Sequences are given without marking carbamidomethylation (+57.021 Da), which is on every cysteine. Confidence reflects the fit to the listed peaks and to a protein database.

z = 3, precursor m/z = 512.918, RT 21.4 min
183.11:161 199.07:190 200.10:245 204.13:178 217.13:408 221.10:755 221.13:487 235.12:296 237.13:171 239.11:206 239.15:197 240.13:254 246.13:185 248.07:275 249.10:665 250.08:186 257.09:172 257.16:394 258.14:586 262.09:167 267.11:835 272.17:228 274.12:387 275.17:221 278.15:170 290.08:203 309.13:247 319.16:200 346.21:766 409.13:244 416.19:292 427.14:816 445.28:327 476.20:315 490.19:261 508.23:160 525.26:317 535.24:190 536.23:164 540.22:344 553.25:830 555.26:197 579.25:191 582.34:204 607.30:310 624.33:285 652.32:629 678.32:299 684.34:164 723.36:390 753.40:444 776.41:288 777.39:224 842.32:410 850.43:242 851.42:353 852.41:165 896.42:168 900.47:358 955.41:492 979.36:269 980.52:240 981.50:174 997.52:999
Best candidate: LCEHPFGNHVAQK
Confidence: confident, 99%
Formula: C67H101N21O19S
Calculated monoisotopic mass: 1535.7303 Da
Intensity explained: 41%
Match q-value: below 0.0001
From protein: Pumilio/PUF RNA binding protein 7 (LMXM_31_1750, E9B2V1)
Location: 130-142
Marked peaks: 246.13 [a2], 257.16 [y2-H2O], 258.14 [y2-NH3], 274.12 [b2], 275.17 [y2], 309.13 [int GNH], 346.21 [y3], 409.13 [int CEH-H2O], 416.19 [int PFGN], 427.14 [int CEH], 445.28 [y4], 540.22 [b4], 553.25 [int PFGNH], 582.34 [y5], 652.32 [int PFGNHV], 753.40 [y7], 900.47 [y8], 955.41 [b8], 997.52 [y9]

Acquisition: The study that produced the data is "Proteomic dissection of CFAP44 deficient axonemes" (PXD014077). Taxon: Leishmania mexicana MHOM/GT/2001/U1103. Sample details: strain: MHOM/GT/2001/U1103 Cas9 T7; material: flagellar skeletons (axonemes) of promastigotes; genotype: parental (Cas9 T7); extract: detergent- and salt-insoluble flagellar skeleton fraction. Proteins were proteolysed with trypsin. Note that the data were acquired on Q Exactive with HCD fragmentation.